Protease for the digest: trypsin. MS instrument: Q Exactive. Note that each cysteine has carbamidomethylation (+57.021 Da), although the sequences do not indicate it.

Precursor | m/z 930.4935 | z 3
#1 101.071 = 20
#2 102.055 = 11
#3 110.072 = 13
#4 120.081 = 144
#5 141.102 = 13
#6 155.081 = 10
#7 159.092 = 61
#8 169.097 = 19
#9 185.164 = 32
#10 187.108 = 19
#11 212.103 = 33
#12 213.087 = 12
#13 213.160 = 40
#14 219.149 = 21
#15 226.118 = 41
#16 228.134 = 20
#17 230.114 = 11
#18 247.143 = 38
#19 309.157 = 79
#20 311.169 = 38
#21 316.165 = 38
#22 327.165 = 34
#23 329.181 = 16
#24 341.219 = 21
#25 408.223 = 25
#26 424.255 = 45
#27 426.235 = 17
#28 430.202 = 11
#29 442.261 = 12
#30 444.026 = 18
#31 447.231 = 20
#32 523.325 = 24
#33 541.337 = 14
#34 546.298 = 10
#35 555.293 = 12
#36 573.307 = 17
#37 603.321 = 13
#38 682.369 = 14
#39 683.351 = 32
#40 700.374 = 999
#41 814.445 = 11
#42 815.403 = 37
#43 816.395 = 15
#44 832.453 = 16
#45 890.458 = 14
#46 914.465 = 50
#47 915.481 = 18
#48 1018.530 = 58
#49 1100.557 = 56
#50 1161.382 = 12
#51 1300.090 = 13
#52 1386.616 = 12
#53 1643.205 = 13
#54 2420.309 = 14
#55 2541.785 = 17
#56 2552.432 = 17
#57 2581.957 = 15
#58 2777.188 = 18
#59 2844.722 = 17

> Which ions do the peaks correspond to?
700.374 y(7)
120.081 imm F
159.092 imm W
1018.530 b(8)
1100.557 y(11)
914.465 y(9)
424.255 b(4)-H2O
226.118 int(PAG)
213.160 b(2)
311.169 int(PGVG)
247.143 int(VF)
815.403 y(8)
327.165 int(PAGT)
212.103 int(QT-H2O)
185.164 a(2)
683.351 y(7)-NH3
523.325 b(5)-H2O
219.149 int(VF-CO)
341.219 b(3)
101.071 imm Q
228.134 int(VQ)
447.231 y(4)
187.108 int(VS)
169.097 int(PA)
426.235 int(PAGTV)
573.307 int(PAGTVF)
329.181 int(VQT)
832.453 b(7)
541.337 b(5)
682.369 y(7)-H2O
603.321 y(6)
141.102 int(PA-CO)
442.261 b(4)
213.087 int(DP)
230.114 int(QT)
814.445 b(7)-H2O
430.202 y(4)-NH3
155.081 int(PG)
546.298 y(5)

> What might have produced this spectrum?
LVQTVQYWPAGTVFVSVVDPGVGTNR (firm)